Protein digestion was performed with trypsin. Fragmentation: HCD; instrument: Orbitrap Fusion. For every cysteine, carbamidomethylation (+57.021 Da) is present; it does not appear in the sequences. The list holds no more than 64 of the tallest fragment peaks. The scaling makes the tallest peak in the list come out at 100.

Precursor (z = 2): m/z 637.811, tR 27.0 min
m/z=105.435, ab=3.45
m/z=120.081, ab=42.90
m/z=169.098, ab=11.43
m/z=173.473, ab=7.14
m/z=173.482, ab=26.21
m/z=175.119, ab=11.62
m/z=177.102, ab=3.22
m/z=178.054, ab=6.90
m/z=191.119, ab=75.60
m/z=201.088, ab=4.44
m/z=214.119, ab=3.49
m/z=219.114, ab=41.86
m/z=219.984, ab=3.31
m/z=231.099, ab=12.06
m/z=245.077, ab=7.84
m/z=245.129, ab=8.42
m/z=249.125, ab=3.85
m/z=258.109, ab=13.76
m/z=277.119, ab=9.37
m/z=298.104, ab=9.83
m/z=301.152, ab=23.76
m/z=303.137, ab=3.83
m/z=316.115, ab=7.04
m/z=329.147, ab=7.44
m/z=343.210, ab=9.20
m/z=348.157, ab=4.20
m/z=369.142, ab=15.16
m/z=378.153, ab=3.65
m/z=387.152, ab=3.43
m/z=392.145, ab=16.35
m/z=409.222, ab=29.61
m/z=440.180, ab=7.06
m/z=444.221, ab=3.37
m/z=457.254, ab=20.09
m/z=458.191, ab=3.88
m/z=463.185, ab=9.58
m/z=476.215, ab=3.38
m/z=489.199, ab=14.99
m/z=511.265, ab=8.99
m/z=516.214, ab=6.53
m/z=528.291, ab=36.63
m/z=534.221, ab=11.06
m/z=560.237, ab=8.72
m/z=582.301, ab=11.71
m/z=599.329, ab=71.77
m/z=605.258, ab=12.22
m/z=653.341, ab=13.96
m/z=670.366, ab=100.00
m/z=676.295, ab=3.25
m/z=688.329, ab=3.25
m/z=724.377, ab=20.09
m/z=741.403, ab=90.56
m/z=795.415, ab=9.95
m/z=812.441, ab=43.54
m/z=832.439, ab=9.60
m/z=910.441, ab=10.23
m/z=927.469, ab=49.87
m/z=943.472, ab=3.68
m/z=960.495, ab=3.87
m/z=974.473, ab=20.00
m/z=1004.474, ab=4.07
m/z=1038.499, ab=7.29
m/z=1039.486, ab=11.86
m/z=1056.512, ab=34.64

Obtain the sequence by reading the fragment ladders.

The 2+ precursor at m/z 637.811 corresponds to a neutral mass of 1273.607 Da.

Here is the y series, read from the C-terminus and starting from water plus a proton (19.018):
y ion 301.152: +282.134 = unidentified residues
y ion 457.254: +156.102 = R
y ion 528.291: +71.037 = A
y ion 599.329: +71.038 = A
y ion 670.366: +71.037 = A
y ion 741.403: +71.037 = A
y ion 812.441: +71.038 = A
y ion 927.469: +115.028 = D
y ion 1056.512: +129.043 = E
Taking the last y ion from MH+ leaves 218.10 = a gap consistent with A + F

In the b series, reading runs from the N-terminus and begins at a proton (1.007):
b2 219.114: +218.107 = a gap consistent with A + F
b3 348.157: +129.043 = E
b4 463.185: +115.028 = D
b5 534.221: +71.036 = A
b6 605.258: +71.037 = A
b7 676.295: +71.037 = A
b ion 974.473: +298.178 = unidentified residues
Last b ion to whole peptide (MH+, less water): 282.13 = unidentified residues

Putting the steps together: <218.107>EDAAAAAR<282.134>. This is not a full sequence.

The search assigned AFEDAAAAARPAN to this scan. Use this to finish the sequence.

218.107 = AF (calculated 218.106)
282.134 = PAN (calculated 282.133)
The whole peptide comes to 1273.605 Da, against 1273.607 measured.

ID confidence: very high, 99%
Annotated peaks:
imm(F): 120.081
int PA: 169.098
a2: 191.119
int AAA: 214.119
b2: 219.114
int ED: 245.077
int FE-28: 249.125
int DAA: 258.109
int FE: 277.119
int EDA-18: 298.104
y3: 301.152
int EDA: 316.115
int DAAA: 329.147
b3: 348.157
int EDAA: 387.152
int FED: 392.145
y4: 457.254
b4: 463.185
y5-17: 511.265
b5-18: 516.214
y5: 528.291
b5: 534.221
y6-17: 582.301
y6: 599.329
b6: 605.258
y7-17: 653.341
y7: 670.366
b7: 676.295
y8-17: 724.377
y8: 741.403
y9-17: 795.415
y9: 812.441
y10-17: 910.441
y10: 927.469
b10: 974.473
y11-18: 1038.499
y11-17: 1039.486
y11: 1056.512